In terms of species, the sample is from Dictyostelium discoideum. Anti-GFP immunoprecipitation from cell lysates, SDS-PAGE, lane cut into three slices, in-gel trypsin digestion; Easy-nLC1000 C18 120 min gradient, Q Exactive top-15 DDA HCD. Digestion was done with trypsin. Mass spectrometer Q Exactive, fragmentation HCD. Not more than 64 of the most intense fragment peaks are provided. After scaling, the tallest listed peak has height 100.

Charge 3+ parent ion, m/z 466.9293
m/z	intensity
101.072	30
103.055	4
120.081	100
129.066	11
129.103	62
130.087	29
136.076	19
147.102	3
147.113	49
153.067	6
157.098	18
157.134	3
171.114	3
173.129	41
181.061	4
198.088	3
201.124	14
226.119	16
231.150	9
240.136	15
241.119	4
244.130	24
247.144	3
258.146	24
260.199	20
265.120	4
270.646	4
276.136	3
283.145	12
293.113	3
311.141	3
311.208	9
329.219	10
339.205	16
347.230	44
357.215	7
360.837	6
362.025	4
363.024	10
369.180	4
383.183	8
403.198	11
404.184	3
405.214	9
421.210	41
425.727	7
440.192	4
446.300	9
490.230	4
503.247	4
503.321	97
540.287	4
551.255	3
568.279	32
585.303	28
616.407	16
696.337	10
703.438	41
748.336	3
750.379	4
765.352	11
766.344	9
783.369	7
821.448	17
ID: KEYFQSLGVSIK
Conf.: 0.99
Modifications: none
Molecular formula: C65H103N15O19
Theoretical neutral mass: 1397.7555 Da
Matched intensity: 82%
Cleavages seen: 10 of 11
Protein's organism: Dictyostelium discoideum
Residues the ladder does not order: K1-E2
Assigned peaks: 147.11 -> y1 +K; 260.20 -> y2 +I; 347.23 -> y3 +S; 446.30 -> y4 +V; 503.32 -> y5 +G; 616.41 -> y6 +L; 703.44 -> y7 +S; 258.15 -> b2 +KE; 421.21 -> b3 +Y; 568.28 -> b4 +F; 696.34 -> b5 +Q; 783.37 -> b6 +S; 129.10 -> y1-18; 130.09 -> y1-17; 329.22 -> y3-18; 240.14 -> b2-18; 241.12 -> b2-17; 403.20 -> b3-18; 404.18 -> b3-17; 551.26 -> b4-17; 766.34 -> b6-17; 383.18 -> b6-18^2+; 540.29 -> a4; 157.10 -> GV internal; 171.11 -> LG internal; 173.13 -> SL-28 internal; 201.12 -> SL internal; 226.12 -> GVS-18 internal; 244.13 -> GVS internal; 265.12 -> EY-28 internal; 276.14 -> FQ internal; 283.15 -> YF-28 internal; 293.11 -> EY internal; 311.14 -> YF internal; 357.22 -> SLGV internal; 101.07 -> imm(Q); 120.08 -> imm(F); 136.08 -> imm(Y)